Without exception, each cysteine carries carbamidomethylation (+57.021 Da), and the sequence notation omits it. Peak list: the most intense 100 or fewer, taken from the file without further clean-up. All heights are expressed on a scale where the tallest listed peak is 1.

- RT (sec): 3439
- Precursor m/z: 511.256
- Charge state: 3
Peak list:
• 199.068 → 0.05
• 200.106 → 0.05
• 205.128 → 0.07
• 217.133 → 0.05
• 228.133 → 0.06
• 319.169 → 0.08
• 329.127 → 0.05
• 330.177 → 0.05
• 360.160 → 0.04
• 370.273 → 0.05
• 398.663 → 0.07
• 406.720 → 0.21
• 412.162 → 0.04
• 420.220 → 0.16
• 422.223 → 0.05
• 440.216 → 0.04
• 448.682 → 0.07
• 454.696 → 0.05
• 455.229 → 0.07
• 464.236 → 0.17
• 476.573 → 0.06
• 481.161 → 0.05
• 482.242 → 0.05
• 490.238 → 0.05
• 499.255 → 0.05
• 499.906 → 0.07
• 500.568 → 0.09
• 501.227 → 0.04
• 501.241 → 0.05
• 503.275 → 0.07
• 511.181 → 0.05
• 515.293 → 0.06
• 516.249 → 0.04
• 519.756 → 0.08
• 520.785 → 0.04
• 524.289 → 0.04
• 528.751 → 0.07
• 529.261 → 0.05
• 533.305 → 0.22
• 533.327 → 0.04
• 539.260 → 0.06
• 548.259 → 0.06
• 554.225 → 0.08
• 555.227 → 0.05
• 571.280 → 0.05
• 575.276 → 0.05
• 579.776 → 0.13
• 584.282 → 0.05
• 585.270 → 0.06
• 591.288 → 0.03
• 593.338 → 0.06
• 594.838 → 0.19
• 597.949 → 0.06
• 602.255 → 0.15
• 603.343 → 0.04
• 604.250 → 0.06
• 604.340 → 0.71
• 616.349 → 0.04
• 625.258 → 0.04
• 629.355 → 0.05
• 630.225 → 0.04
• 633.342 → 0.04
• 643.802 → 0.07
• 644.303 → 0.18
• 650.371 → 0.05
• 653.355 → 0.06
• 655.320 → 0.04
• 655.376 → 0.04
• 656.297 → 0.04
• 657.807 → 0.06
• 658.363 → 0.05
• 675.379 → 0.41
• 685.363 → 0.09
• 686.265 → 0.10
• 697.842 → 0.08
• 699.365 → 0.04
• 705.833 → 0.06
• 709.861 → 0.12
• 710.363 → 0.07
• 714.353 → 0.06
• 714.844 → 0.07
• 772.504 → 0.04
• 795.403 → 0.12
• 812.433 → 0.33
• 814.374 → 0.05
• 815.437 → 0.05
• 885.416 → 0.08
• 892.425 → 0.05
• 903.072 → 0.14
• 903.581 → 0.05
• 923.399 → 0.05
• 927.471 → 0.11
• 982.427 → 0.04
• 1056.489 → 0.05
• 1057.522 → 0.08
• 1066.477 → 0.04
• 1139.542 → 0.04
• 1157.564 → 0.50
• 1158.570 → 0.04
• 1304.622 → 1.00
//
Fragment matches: {"319.17": "y3 +GSR", "420.22": "y4 +T", "533.31": "y5 +L", "604.34": "y6 +A", "675.38": "y7 +A", "812.43": "y8 +H", "406.72": "y8++", "927.47": "y9 +D", "464.24": "y9++", "1056.49": "y10 +E", "528.75": "y10++", "1157.56": "y11 +T", "1304.62": "y12 +F", "228.13": "b2 +NL", "515.29": "y5-H2O", "658.36": "y7-NH3", "795.40": "y8-NH3", "455.23": "y9-H2O++", "519.76": "y10-H2O++", "1139.54": "y11-H2O", "643.80": "y12-H2O++", "644.30": "y12-NH3++", "982.43": "b9-NH3", "548.26": "b10-NH3++", "1158.57": "y11 isotope"}
Interpretation: NLFTEDHAALTGSR
Certainty: 0.99
Modifications: none | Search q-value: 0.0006 | Measured neutral mass: 1530.746 Da | Order not shown by the fragments: N1-L2, G12-R14

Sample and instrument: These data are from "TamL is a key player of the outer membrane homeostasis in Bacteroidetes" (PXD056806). The sample originates from Flavobacterium johnsoniae. The sample: medium: CYE medium. Protein cleavage by trypsin. Spectra were acquired on timsTOF Pro.